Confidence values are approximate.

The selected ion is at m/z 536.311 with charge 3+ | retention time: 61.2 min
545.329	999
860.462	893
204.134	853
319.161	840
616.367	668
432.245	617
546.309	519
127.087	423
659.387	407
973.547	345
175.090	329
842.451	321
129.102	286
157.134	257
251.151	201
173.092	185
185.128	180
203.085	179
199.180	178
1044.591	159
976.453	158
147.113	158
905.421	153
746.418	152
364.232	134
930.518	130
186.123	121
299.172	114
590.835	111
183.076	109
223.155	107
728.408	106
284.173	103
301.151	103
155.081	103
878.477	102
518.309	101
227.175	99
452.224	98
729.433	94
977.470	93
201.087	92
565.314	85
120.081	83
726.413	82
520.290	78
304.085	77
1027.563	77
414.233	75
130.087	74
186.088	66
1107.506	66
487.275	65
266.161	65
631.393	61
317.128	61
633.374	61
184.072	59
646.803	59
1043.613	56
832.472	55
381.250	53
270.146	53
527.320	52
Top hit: EALIHISNLALIDGK
Reliability: confident, 99%
Molecular formula: C72H123N19O22
Residues whose order the peaks leave open: E1-A2, S7-N8
Assigned peaks:
147.113	y1
204.134	y2
319.161	y3
432.245	y4
545.329	y5
616.367	y6
930.518	y9
1043.613	y10
590.835	y11²⁺
201.087	b2
878.477	b8
129.102	y1-H2O
130.087	y1-NH3
186.123	y2-H2O
301.151	y3-H2O
414.233	y4-H2O
527.320	y5-H2O
183.076	b2-H2O
546.309	b5-H2O
659.387	b6-H2O
746.418	b7-H2O
860.462	b8-H2O
973.547	b9-H2O
487.275	b9-H2O²⁺
1044.591	b10-H2O
173.092	a2
157.134	AL-CO internal
185.128	AL internal
199.180	LI-CO internal
223.155	IH-CO internal
227.175	LI internal
251.151	IH internal
299.172	NLA internal
364.232	LIH internal
452.224	HISN internal

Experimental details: The sample material stems from Maribacter sp. MAR_2009_72. The sample: strain: MAR_2009_72 (DSM 29384); material: cells; medium: HaHa_100V with 0.3 g/L casamino acids; treatment: galactose; dose: 2 g/L; time: harvest at OD600 0.25. The digest was prepared with trypsin. Fragmentation by HCD; spectra measured on Q Exactive HF.